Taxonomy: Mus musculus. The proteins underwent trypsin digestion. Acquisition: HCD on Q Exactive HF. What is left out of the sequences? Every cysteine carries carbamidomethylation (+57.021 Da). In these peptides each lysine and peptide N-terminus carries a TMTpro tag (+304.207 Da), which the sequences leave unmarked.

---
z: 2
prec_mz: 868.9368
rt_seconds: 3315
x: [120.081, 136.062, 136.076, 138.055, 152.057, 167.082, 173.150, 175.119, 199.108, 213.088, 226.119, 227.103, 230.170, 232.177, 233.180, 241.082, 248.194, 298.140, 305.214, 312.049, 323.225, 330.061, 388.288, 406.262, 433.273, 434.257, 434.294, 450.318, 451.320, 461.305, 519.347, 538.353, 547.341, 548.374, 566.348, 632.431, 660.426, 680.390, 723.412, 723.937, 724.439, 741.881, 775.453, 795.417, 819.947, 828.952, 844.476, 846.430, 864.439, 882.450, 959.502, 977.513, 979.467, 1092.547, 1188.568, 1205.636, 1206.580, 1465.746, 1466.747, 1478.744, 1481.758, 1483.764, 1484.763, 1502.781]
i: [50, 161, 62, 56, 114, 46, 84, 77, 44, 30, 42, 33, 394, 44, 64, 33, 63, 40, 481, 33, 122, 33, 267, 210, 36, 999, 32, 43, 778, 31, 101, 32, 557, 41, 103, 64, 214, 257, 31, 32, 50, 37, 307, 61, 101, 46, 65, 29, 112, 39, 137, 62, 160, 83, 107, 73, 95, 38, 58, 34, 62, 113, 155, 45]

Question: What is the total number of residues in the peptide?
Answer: Residue count: 9.

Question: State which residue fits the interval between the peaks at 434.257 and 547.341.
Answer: The spacing of 113.084 matches leucine or isoleucine (L/I), whose residue mass is 113.084.

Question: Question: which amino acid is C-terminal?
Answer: Lysine, K.

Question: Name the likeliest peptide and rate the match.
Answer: ELLDS(+79.97)DNDK (confidence 99%)

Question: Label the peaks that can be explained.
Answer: {"305.214": "cleaved tag", "406.262": "a1+", "434.257": "b1+", "434.294": "y1-NH3+", "451.320": "y1+", "519.347": "a2+", "547.341": "b2+", "566.348": "y2+", "632.431": "a3+", "660.426": "b3+", "680.390": "y3+", "775.453": "b4+", "795.417": "y4+", "819.947": "p-H3PO4++", "844.476": "b5-H3PO4+", "864.439": "y5-H3PO4+", "959.502": "b6-H3PO4+", "979.467": "y6-H3PO4+", "1092.547": "y7-H3PO4+", "1188.568": "b8-H3PO4+", "1205.636": "y8-H3PO4+"}

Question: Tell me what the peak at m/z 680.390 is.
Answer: The ion y3+ accounts for m/z 680.390: the last 3 residues (NDK), charge 1+.

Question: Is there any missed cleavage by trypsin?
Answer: No missed sites.

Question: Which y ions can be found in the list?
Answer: y1, y2, y3 and y4.

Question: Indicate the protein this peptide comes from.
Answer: Bromodomain PHD finger transcription factor (Bptf, A2A654), residues 1129 to 1137.